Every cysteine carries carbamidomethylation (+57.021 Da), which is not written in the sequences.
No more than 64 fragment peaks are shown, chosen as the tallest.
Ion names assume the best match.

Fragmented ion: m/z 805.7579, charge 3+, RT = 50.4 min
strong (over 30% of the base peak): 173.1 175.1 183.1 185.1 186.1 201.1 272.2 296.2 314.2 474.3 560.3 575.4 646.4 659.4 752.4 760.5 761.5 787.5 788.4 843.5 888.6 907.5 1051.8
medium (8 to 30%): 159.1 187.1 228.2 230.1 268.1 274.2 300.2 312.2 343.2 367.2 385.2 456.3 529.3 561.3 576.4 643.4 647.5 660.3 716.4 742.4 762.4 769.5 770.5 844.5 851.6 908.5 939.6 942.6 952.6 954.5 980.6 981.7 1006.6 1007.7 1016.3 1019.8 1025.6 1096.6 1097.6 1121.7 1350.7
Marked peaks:
- 173.1: a2
- 175.1: y1
- 183.1: b2-H2O
- 201.1: b2
- 274.2: y2
- 296.2: b3-H2O
- 314.2: b3
- 367.2: b4-H2O
- 385.2: b4
- 456.3: b5
- 474.3: y4
- 575.4: y5
- 576.4: y5 iso1
- 646.4: y6
- 647.5: y6 iso1
- 742.4: y7-H2O
- 760.5: y7
- 761.5: y7 iso1
- 851.6: b9
- 907.5: y8
- 908.5: y8 iso1
- 952.6: b10
- 980.6: y18^2
- 1006.6: y9
- 1016.3: y19^2
- 1051.8: y20^2
- 1350.7: y12
Leading candidate: EAIAAGKPITLNDDVM[+15.9949]NATSLVR
Match probability: 99%
Modifications: oxidation on M16
Chemical formula: C102H175N29O36S
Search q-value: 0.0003
Protein's organism: Trypanosoma brucei
Residues the ladder does not order: E1-A2, G6-I9, N12-D14, S20-L21

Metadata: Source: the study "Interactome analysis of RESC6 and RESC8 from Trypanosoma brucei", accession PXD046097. Biological source: Trypanosoma brucei. Recorded for this sample: strain: procyclic form 29-13; material: mitochondrial extract; extract: streptavidin pulldown of biotinylated proteins; genotype: RESC6-TurboID, RESC14 RNAi. Protease used: trypsin. Mass spectrometer: Orbitrap Fusion Lumos. Fragmentation method: HCD. Fragments were measured at unit resolution, so match them within 0.5 m/z.